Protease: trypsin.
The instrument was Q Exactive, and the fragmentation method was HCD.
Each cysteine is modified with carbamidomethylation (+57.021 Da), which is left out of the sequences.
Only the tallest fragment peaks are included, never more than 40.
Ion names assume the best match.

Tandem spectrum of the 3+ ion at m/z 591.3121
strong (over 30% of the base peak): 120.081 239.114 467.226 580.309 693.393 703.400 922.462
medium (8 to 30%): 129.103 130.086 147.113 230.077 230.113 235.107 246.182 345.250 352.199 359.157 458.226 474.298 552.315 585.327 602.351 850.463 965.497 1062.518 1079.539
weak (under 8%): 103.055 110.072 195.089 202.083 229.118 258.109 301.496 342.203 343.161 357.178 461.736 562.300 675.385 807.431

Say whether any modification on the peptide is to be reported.
No modification to report.

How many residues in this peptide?
Residues: 15.

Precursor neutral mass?
The value is 1770.914 Da, the product of (m/z − 1.00728) and 3.

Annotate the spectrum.
147.113 → y1
246.182 → y2
345.250 → y3
474.298 → y4
602.351 → y5
703.400 → y6
850.463 → y7
965.497 → y8
1079.539 → y9
239.114 → b2
352.199 → b3
467.226 → b4
580.309 → b5
693.393 → b6
807.431 → b7
922.462 → b8
461.736 → b8++
129.103 → y1-H2O
130.086 → y1-NH3
585.327 → y5-NH3
1062.518 → y9-NH3
562.300 → b5-H2O
675.385 → b6-H2O
552.315 → a5
202.083 → int(ND-CO)
229.118 → int(ID)
230.077 → int(ND)
230.113 → int(TQ)
258.109 → int(QE)
342.203 → int(IDI)
343.161 → int(LND)
357.178 → int(QEV)
359.157 → int(TQE)
458.226 → int(TQEV)
110.072 → imm. H
120.081 → imm. F

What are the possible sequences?
THIDILNDFTQEVVK [99%]

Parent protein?
Uridine 5'-monophosphate synthase (RCJMB04_1g10, Q5ZMR2, Gallus gallus), residues 279 to 293 (shared; other genes: 1).